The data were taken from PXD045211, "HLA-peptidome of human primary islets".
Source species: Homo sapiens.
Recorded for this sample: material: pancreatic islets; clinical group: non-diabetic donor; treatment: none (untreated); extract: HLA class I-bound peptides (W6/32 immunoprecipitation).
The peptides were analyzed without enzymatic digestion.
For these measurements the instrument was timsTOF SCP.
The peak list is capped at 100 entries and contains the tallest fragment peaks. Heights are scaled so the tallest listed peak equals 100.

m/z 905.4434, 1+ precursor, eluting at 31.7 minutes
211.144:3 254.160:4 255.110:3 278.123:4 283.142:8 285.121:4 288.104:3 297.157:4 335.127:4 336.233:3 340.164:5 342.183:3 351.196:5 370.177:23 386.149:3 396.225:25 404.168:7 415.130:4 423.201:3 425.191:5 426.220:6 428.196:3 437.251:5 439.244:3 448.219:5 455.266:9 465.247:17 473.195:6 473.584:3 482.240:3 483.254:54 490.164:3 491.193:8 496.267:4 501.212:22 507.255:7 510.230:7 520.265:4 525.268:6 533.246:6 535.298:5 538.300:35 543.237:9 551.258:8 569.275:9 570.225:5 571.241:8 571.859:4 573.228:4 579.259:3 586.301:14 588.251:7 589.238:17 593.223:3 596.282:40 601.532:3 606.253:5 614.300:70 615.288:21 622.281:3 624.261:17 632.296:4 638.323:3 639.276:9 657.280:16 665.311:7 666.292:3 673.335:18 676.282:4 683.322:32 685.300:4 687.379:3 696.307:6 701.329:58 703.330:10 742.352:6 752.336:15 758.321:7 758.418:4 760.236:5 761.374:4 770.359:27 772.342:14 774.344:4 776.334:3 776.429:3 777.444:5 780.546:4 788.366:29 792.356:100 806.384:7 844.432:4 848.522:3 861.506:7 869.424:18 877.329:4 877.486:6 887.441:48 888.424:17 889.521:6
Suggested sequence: LPANSMSSV
Confidence in the match: confident, 99%
Precursor mass error: +4.1 ppm; Matched intensity: 59%; Bond coverage: 8 of 8; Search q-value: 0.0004; Protein's organism: Homo sapiens; Order not fixed by the main ion series: none
Assigned peaks: 792.356 -> y8 | 614.300 -> b6 | 701.329 -> b7 | 483.254 -> b5 | 887.441 -> prec-H2O | 596.282 -> b6-H2O | 683.322 -> b7-H2O | 788.366 -> b8 | 770.359 -> b8-H2O | 396.225 -> b4 | 370.177 -> int(PANS) | 501.212 -> int(PANSM) | 673.335 -> a7 | 465.247 -> b5-H2O | 624.261 -> y6 | 888.424 -> prec-NH3 | 586.301 -> a6 | 455.266 -> a5 | 283.142 -> int(PAN) | 510.230 -> y5 | 588.251 -> int(PANSMS) | 606.253 -> y6-H2O | 774.344 -> y8-H2O | 423.201 -> y4 | 211.144 -> b2